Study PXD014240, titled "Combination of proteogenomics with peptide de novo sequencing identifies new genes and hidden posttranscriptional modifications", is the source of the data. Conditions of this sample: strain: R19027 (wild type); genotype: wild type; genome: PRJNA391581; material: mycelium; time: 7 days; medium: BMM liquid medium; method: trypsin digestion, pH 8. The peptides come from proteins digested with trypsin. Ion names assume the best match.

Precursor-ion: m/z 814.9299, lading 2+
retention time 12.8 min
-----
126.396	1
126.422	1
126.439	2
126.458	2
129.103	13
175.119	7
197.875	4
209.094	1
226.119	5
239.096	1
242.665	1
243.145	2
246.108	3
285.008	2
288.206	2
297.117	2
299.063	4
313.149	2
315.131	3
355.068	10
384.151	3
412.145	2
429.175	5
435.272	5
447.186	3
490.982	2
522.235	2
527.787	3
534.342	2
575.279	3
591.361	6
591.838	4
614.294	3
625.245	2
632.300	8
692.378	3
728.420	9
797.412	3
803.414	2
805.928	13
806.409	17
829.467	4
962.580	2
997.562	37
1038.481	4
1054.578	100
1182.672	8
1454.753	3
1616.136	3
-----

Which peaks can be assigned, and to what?
| m/z | ion |
|---|---|
| 175.119 | y1 +R |
| 288.206 | y2 +L |
| 435.272 | y3 +F |
| 534.342 | y4 +V |
| 591.361 | y5 +G |
| 728.420 | y6 +H |
| 829.467 | y7 +T |
| 997.562 | y9 +PA |
| 1054.578 | y10 +G |
| 1182.672 | y11 +K |
| 591.838 | y11++ |
| 692.378 | y13++ +SN |
| 246.108 | b3 +SGT |
| 447.186 | b5 +SN |
| 575.279 | b6 +K |
| 632.300 | b7 +G |
| 315.131 | b4-H2O |
| 429.175 | b5-H2O |
| 614.294 | b7-H2O |
| 805.928 | p-H2O++ |
| 806.409 | p-NH3++ |
| 226.119 | internal GPA |
| 243.145 | internal NK |

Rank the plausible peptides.
SGTSNKGPATHGVFLR (0.99)

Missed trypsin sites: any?
Missed cleavage count: 1; located after K6.

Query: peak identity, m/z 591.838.
The ion at m/z 591.838 is y11++, corresponding to the last 11 residues (KGPATHGVFLR), charge 2+.

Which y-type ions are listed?
y1, y2, y3, y4, y5, y6, y7, y9, y10, y11 and y13.

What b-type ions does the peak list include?
b3, b5, b6 and b7.